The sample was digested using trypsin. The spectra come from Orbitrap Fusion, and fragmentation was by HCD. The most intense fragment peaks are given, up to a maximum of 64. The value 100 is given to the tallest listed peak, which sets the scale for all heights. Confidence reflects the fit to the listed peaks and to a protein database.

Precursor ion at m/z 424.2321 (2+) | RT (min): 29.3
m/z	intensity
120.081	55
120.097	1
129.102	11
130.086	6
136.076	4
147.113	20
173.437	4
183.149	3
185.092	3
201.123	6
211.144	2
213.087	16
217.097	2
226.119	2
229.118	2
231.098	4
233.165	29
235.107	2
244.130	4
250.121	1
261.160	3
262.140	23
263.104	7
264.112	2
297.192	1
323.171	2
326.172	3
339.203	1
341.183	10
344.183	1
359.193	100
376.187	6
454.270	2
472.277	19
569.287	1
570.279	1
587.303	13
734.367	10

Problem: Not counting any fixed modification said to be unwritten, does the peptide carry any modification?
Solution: Modifications to report: none.

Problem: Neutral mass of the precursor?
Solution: A neutral mass of 846.450 Da follows from (m/z − 1.00728) × 2.

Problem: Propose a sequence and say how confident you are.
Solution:
1. LFDLPDK, probability 99%

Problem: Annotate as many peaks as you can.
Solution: 359.193 is y3, 120.081 is Imm-F, 233.165 is a2, 262.140 is y2, 147.113 is y1, 472.277 is y4, 213.087 is int(PD), 587.303 is y5, 129.102 is y1-H2O, 734.367 is y6, 341.183 is y3-H2O, 263.104 is int(FD), 130.086 is y1-NH3, 376.187 is b3, 201.123 is int(DL-CO), 244.130 is y2-H2O, 185.092 is int(PD-CO), 183.149 is int(LP-CO), 326.172 is int(DLP), 261.160 is b2, 454.270 is y4-H2O, 229.118 is int(DL), 211.144 is int(LP), 235.107 is int(FD-CO), 570.279 is y5-NH3, 569.287 is y5-H2O

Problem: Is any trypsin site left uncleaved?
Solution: Missed sites: 0.